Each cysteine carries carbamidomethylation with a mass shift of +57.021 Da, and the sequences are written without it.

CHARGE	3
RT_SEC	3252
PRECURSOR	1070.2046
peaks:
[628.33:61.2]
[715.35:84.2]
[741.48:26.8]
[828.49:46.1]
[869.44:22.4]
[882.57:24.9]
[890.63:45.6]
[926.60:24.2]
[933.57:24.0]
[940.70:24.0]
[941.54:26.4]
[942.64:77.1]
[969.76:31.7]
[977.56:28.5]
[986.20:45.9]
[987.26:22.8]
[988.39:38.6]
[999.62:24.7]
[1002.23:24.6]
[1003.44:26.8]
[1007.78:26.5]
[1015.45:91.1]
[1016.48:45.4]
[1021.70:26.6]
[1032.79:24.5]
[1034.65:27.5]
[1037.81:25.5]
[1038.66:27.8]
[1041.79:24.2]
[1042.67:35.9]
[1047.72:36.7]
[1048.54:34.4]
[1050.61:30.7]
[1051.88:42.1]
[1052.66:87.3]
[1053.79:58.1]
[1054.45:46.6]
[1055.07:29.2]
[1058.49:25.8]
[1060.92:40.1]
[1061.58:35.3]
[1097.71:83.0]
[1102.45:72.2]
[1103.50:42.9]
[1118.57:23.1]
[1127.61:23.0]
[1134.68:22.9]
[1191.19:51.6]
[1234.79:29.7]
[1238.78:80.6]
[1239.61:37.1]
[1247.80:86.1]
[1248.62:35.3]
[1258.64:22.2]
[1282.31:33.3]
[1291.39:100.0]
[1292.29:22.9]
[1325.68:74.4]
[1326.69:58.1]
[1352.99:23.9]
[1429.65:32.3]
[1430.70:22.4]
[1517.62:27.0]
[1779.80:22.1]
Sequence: SYDAQTHLVPM(ox)VAPDELPTWILSPQDLR
Match probability: 90%
Lower-ranked matches: -
PTMs: oxidation on M11
Monoisotopic mass: 3207.5911 Da
Precursor error: +0.3 ppm
Precursor neutral mass: 3207.592 Da
Peptide ends: one end was not made by the enzyme
Residues the ladder does not order: S1-V9, P10-A13, P14-L17, P18-T19, P24-L27
Peak assignments: y5 = 628.33, y6 = 715.35, y7 = 828.49, y8 = 941.54, y9 = 1127.61, y11 = 1325.68, y15 = 1779.80, y15++ = 890.63, y19++ = 1097.71, b9 = 1015.45, b13 = 1429.65, b17++ = 942.64, b20++ = 1134.68, b21++ = 1191.19, b22++ = 1247.80, b23++ = 1291.39, b27++ = 1517.62, b17-H2O++ = 933.57, b22-H2O++ = 1238.78, b23-H2O++ = 1282.31, b9 iso1 = 1016.48, y11 iso1 = 1326.69, b13 iso1 = 1430.70

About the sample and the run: Sample conditions: run type: standard; material: synthetic tryptic peptide pool. Run on Orbitrap Fusion ETD, fragmented with CID. Fragment tolerance: 0.5 m/z. The peptides are synthetic standards.